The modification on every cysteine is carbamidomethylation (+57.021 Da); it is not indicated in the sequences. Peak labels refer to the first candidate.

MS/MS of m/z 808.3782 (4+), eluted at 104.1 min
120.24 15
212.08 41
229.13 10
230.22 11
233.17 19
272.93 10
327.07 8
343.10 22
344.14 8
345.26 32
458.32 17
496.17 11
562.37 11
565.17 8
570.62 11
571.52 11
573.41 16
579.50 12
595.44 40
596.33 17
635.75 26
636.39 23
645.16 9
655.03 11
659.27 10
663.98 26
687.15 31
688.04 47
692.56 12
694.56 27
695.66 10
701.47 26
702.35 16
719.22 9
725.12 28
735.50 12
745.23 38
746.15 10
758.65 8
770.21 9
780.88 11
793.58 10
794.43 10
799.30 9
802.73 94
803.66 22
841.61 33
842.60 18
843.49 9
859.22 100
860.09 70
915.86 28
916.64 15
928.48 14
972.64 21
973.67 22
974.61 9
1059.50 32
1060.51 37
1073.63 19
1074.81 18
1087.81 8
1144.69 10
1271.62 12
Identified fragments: 345.26 -> y3 +GLR; 458.32 -> y4 +L; 595.44 -> y5 +H; 694.56 -> y6 +V; 841.61 -> y7 +F; 972.64 -> y8 +M; 1073.63 -> y9 +T; 1144.69 -> y10 +A; 745.23 -> y14++; 802.73 -> y15++ +D; 859.22 -> y16++ +L; 915.86 -> y17++ +I; 562.37 -> b4; 928.48 -> b8; 1059.50 -> b9 +M; 635.75 -> b11++ +PN; 701.47 -> b12++ +M; 793.58 -> y15-H2O++; 233.17 -> a2; 692.56 -> y19+++ or b12-H2O++; 120.24 -> immonium F; 596.33 -> y5 13C; 695.66 -> y6 13C; 842.60 -> y7 13C
Suggested sequence: LFDWHDGGMPNMILDDGGDATMFVHLGLR (prob. 98%)
Modifications: none; Elemental formula: C143H212N38O42S3; Calculated monoisotopic mass: 3229.4783 Da; Mass error: +1.7 ppm; Matched intensity: 50%; Bonds covered: 16 of 28; Species: Methylorubrum extorquens; Order taken from the database: L1-W4, H5-G8, P10-N11, D16-D19, G27-R29

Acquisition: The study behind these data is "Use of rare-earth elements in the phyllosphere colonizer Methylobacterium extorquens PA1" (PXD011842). Derived from Methylorubrum extorquens PA1. Experimental condition: strain: PA1; material: bacterial cells. Digestion protease: trypsin. The measurements used Orbitrap Fusion as the mass spectrometer and HCD for fragmentation. The fragment scans are low resolution (about ±0.5 m/z).